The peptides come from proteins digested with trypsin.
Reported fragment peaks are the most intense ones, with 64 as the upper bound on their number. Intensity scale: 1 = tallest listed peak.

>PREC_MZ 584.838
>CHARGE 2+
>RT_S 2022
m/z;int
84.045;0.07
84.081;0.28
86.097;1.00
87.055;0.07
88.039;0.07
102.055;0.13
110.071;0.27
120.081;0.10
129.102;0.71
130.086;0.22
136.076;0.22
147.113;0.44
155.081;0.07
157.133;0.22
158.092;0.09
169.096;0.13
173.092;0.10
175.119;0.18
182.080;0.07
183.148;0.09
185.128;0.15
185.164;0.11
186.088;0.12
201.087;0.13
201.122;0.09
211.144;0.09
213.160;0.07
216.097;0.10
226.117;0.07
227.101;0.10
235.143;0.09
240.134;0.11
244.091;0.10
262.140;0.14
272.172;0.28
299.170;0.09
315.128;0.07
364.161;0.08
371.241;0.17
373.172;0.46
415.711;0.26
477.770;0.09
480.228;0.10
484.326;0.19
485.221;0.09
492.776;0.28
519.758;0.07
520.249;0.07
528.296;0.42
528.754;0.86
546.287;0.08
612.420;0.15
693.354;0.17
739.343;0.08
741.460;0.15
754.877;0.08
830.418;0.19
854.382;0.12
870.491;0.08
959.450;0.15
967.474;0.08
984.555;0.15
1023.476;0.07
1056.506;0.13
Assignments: y1 = 175.119, y2 = 272.172, y3 = 371.241, y4 = 484.326, y5 = 612.420, y6 = 741.460, y8 = 984.555, y8++ = 492.776, y9++ = 528.296, b2 = 185.128, b3 = 299.170, y1-NH3 = 158.092, a2 = 157.133, int ANE = 315.128, immonium E-H2O = 84.045, immonium K-NH3 = 84.081, immonium L/I = 86.097, immonium N = 87.055, immonium E = 102.055
Ranking:
- IANEEKLVPR (confidence 99%)
Modified residues: none | Chemical formula: C51H89N15O16 | Calculated mass: 1167.6612 Da | Explained intensity: 37% | Cleavages seen: 9 of 9 | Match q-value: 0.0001 | Order taken from the database: none